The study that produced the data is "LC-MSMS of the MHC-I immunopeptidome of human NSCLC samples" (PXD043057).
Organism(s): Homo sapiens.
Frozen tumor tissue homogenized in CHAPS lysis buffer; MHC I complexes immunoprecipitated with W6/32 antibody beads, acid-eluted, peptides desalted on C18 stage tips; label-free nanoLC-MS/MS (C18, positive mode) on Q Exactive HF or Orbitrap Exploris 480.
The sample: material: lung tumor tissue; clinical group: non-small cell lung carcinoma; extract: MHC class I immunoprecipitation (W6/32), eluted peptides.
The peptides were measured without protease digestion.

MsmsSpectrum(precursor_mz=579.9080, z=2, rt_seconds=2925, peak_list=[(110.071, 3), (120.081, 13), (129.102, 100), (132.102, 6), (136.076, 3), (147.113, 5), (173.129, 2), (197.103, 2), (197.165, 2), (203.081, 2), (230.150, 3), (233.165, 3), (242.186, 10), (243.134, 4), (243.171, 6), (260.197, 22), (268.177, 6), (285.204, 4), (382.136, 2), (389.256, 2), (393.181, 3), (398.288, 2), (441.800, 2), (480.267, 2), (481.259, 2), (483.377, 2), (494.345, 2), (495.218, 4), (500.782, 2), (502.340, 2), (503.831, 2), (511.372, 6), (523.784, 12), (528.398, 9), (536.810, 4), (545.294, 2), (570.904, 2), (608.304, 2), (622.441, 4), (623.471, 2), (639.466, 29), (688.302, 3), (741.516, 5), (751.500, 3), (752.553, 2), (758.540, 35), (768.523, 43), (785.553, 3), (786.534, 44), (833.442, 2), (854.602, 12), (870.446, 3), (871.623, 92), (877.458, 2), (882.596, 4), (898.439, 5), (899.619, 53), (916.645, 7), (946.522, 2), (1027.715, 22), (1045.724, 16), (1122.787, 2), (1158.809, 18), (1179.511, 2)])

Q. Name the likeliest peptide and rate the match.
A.
- KRILKFLKL (99%)

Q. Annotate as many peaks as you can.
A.
120.081 → immonium F
132.102 → y1
242.186 → y2-H2O
243.171 → y2-NH3
260.197 → y2
268.177 → b2-NH3
285.204 → b2
389.256 → internal LKF
398.288 → b3
441.800 → b7-NH3^2
483.377 → a4
494.345 → b4-NH3
502.340 → y4-H2O
511.372 → b4
570.904 → prec-H2O^2
622.441 → b5-NH3
639.466 → b5
758.540 → a6
768.523 → b6-H2O
786.534 → b6
871.623 → a7
882.596 → b7-NH3
899.619 → b7
1027.715 → b8
1158.809 → prec

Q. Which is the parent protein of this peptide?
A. 5'-AMP-activated protein kinase subunit gamma-1 (PRKAG1, P54619), residues 170 to 178.

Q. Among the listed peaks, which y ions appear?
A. y1 and y2.

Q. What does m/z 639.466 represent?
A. The peak at m/z 639.466 belongs to b5, i.e. the first 5 residues (KRILK), charge 1+.